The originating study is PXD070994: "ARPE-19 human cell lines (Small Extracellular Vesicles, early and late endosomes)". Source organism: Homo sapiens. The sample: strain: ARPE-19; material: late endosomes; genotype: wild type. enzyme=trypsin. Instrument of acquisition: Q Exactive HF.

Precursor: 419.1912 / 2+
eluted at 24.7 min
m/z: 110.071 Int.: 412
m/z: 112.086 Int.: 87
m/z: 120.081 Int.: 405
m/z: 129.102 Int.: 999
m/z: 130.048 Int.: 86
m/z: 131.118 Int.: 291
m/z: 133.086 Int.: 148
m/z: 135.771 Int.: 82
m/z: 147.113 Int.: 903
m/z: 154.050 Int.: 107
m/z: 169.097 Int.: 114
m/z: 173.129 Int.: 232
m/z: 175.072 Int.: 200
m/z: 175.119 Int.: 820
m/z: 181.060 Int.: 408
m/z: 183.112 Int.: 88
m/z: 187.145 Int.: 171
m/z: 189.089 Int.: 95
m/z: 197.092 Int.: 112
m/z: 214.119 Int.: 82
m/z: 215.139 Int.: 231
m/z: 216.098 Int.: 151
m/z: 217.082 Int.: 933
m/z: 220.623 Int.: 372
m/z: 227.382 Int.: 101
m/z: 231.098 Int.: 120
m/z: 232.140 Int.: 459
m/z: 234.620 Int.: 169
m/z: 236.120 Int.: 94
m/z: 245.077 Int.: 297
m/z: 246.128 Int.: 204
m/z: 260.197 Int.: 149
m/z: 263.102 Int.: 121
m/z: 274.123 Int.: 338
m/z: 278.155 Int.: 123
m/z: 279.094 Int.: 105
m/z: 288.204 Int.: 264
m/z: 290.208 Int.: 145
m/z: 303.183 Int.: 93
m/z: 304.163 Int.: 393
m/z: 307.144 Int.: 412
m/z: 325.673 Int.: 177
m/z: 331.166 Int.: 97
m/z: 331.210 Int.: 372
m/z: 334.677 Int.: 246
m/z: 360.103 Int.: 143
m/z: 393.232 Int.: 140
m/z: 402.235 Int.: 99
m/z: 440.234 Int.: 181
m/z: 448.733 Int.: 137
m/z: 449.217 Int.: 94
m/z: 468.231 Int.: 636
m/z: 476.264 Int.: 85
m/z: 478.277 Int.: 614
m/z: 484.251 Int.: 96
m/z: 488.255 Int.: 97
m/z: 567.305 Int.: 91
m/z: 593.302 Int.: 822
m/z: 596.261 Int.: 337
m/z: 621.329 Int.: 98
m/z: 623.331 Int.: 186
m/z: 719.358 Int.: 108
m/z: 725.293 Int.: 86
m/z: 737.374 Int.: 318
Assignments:
112.09,imm(R-NH3)
120.08,imm(F)
175.12,y1
217.08,a2
232.14,y2
245.08,b2
304.16,int. FVG
331.21,y3
360.10,b3
478.28,y4
593.30,y5
Proposed sequence: DEDFVGR
Probability: 98%
PTMs: none; Elemental formula: C35H52N10O14; Theoretical neutral mass: 836.3664 Da; Precursor mass error: +1.7 ppm; Intensity explained: 33%; From protein: NEDD4 family-interacting protein 1 (NDFIP1, Q9BT67); Residues: 95-101; Precursor neutral mass: 836.368 Da; Order taken from the database: D1-E2